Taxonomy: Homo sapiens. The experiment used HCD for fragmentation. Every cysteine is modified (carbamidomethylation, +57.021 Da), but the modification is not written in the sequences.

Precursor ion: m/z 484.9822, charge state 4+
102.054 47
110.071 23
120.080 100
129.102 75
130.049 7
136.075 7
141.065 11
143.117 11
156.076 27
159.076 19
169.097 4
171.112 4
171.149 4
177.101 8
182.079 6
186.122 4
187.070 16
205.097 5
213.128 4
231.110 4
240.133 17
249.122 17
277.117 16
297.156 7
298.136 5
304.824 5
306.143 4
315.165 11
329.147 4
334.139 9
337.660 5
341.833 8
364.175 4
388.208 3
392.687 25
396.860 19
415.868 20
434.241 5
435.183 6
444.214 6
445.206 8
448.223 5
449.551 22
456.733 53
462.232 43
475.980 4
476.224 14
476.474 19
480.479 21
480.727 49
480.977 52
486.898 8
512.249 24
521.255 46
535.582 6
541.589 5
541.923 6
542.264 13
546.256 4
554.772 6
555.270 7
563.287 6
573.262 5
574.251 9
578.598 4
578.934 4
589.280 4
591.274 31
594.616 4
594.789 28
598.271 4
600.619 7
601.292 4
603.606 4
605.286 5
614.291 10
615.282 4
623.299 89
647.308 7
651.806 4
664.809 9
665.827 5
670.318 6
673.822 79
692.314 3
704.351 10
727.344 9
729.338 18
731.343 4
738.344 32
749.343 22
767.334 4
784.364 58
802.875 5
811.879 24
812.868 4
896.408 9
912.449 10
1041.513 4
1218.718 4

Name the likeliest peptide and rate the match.
KGEFETGFEKGGQTREH, probability 99%

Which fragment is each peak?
{"102.05": "E immonium", "110.07": "H immonium", "120.08": "F immonium", "141.07": "int. TG-H2O", "156.08": "y1", "159.08": "int. TG", "169.10": "b2-NH3", "177.10": "int. GF-CO", "186.12": "b2", "187.07": "int. GE", "205.10": "int. GF", "249.12": "int. EF-CO", "277.12": "int. EF", "297.16": "b3-H2O", "298.14": "b3-NH3", "304.82": "y8 3+", "306.14": "int. TGF", "315.17": "b3", "334.14": "int. GEF", "337.66": "b6-H2O 2+", "364.18": "y6 2+", "392.69": "y7 2+", "396.86": "y10 3+", "415.87": "y11 3+", "435.18": "int. FETG", "445.21": "b4-NH3", "448.22": "y8-NH3 2+", "449.55": "y12 3+", "456.73": "y8 2+", "462.23": "b4", "480.48": "parent-H2O 4+", "480.73": "parent-NH3 4+", "480.98": "parent-NH3 4+ isotope", "512.25": "y9-H2O 2+", "521.26": "y9 2+", "541.59": "y14 3+", "541.92": "y14 3+ isotope", "542.26": "y4", "573.26": "b5-H2O", "574.25": "b5-NH3", "591.27": "b5", "594.62": "b16 3+", "594.79": "y10 2+", "603.61": "y16 3+", "614.29": "y11-H2O 2+", "623.30": "y11 2+", "670.32": "y5", "673.82": "y12 2+", "692.31": "b6", "727.34": "y6", "729.34": "y13-H2O 2+", "738.34": "y13 2+", "749.34": "b7", "767.33": "y7-NH3", "784.36": "y7", "802.88": "y14-H2O 2+", "811.88": "y14 2+", "896.41": "b8"}